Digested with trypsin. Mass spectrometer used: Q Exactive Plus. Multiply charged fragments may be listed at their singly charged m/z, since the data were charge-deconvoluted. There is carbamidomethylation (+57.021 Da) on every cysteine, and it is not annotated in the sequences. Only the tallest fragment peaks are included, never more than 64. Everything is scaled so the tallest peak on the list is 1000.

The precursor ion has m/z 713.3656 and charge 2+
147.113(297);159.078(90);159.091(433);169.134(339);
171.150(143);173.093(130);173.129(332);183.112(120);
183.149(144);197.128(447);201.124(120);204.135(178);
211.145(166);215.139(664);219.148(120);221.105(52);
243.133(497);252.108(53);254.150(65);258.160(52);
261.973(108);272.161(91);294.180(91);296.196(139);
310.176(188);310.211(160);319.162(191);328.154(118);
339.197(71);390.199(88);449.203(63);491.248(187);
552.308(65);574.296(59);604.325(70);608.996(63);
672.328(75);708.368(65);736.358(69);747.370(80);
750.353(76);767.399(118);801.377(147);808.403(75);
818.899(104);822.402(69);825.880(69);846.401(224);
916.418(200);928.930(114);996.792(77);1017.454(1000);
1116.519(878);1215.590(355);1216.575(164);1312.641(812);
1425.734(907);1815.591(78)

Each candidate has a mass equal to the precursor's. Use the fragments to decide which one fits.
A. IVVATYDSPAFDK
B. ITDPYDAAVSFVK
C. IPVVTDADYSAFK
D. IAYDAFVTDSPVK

C. b and y ions that find a matching peak: 2 for A, 3 for B, 9 for C and 2 for D.

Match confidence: 99%
Identified fragments: 147.113 is y1; 183.149 is a2; 211.145 is b2; 294.180 is y2; 296.196 is internal PVV; 310.211 is b3; 801.377 is y7; 1017.454 is y9; 1116.519 is y10; 1215.590 is y11; 1312.641 is y12